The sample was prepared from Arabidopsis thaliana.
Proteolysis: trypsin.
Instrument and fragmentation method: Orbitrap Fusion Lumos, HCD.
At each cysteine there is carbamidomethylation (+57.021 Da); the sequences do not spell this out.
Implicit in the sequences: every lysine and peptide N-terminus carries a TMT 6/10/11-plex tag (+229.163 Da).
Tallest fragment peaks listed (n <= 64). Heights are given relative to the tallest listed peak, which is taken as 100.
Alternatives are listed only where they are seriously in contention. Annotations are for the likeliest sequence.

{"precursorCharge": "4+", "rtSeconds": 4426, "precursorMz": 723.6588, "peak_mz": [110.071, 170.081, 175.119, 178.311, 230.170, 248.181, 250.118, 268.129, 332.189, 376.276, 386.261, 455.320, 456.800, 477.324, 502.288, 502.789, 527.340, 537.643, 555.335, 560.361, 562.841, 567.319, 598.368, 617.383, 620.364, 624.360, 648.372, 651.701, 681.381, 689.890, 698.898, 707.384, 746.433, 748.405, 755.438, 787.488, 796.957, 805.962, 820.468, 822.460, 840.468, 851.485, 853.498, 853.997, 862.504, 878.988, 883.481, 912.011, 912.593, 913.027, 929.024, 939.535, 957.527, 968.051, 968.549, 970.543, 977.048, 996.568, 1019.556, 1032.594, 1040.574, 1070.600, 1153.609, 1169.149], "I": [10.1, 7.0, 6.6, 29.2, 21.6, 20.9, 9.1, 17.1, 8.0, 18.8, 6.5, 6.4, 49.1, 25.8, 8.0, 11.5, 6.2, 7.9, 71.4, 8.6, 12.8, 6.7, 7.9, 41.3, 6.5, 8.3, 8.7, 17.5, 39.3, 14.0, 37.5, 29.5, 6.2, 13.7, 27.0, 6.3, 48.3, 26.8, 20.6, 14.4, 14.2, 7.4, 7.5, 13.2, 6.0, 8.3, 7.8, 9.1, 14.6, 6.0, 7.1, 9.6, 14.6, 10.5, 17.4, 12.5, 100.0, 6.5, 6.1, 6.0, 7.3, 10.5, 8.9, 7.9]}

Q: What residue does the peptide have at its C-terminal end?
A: That is lysine (K).

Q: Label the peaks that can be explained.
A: {"y1 +K": 376.276, "y2 +T": 477.324, "y3 +M(ox)": 624.360, "y4 +G": 681.381, "y6 +GI": 851.485, "b4": 912.593, "b4^2": 456.800, "b6^2 +PD": 562.841, "b8^2 +NG": 648.372, "b9^2 +T": 698.898, "b10^2 +I": 755.438, "b11^2 +T": 805.962, "b12^2 +I": 862.504, "b13^2 +T": 913.027, "b14^2 +D": 970.543, "y3-CH4SO": 560.361, "y4-CH4SO": 617.383, "y4-H2O^2": 332.189, "y6-CH4SO": 787.488, "b9-H2O^2": 689.890, "b10-H2O^2": 746.433, "b11-H2O^2": 796.957, "b12-H2O^2": 853.498, "b12-NH3^2": 853.997, "b16-H2O^2": 1040.574, "tag ion": 230.170}

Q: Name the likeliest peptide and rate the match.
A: IKPDPDNGTITITDTGIGM(ox)TK, 99%

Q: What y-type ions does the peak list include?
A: y1, y2, y3, y4 and y6.

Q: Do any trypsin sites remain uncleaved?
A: No missed sites.